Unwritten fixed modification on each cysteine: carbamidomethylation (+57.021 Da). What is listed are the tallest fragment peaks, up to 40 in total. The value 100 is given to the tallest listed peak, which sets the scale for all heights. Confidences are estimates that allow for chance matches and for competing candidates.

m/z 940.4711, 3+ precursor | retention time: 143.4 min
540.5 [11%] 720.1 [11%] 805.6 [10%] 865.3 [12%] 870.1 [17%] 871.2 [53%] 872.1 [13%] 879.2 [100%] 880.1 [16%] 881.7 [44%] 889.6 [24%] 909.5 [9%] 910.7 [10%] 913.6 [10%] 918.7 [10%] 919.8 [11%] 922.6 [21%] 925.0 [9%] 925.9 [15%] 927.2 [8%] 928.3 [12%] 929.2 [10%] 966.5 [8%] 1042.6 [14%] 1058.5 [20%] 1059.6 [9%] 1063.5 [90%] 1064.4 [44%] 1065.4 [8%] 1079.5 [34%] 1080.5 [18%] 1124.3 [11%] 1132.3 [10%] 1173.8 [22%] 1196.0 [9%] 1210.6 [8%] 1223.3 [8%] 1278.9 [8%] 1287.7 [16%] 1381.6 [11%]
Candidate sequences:
1. IMQ(deam)VVDEKLPGLLGN(deam)FPGPFEEEMK (30%)
2. IMQVVDEKLPGLLGN(deam)FPGPFEEEMK at M+1 (30%)
3. IMQ(deam)VVDEKLPGLLGNFPGPFEEEMK at M+1 (25%)
From protein: Acid ceramidase (ASAH1, Q13510)
Position in protein: 93-117
Neutral mass: 2818.391 Da
Assigned peaks, assuming the first: 805.6 b15++ | 870.1 b16-H2O++ | 879.2 b16++ | 881.7 y16++ | 909.5 y7 | 918.7 b17-H2O++ | 966.5 y8 | 1063.5 y9 | 1064.4 y9 isotope | 1210.6 y10

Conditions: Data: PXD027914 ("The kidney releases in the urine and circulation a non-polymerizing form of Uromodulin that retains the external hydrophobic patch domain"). The sample derives from Homo sapiens. Enzyme used for proteolysis: trypsin. The spectra were recorded with CID fragmentation. MS2 resolution: low (0.5 m/z tolerance).